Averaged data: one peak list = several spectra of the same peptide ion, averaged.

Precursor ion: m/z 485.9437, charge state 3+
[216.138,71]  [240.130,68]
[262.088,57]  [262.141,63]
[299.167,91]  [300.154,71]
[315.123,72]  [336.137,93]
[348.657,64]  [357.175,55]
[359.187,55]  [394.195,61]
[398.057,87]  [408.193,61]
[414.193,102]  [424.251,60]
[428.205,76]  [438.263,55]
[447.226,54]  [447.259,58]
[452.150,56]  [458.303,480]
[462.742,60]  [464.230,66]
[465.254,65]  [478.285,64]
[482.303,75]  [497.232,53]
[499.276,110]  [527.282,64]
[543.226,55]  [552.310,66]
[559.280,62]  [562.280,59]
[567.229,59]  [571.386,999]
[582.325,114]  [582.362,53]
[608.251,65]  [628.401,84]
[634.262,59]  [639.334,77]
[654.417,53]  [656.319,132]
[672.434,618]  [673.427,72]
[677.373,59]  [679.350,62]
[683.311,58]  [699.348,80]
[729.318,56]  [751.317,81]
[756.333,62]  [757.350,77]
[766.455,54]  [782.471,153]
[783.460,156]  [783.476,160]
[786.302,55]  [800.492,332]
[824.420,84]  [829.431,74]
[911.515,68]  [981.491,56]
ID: VQADIEQTLALVR, 99%
Modifications: none
Explained intensity: 54%
Peaks accounted for: y_5 = 571.386, y_6 = 672.434, y_4 = 458.303, y_7 = 800.492, y_7-NH3 = 783.460, y_7-H2O = 782.471, b_6 = 656.319, a_5 = 499.276, b_4 = 414.193, b_3 = 299.167, int. QADI = 428.205, y_6 isotope = 673.427, int. QAD = 315.123, int. ADI = 300.154, y_8-H2O = 911.515, b_5 = 527.282, b_9-NH3 = 981.491, y_6-H2O = 654.417

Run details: organism=Zea mays. Fragmentation by CID.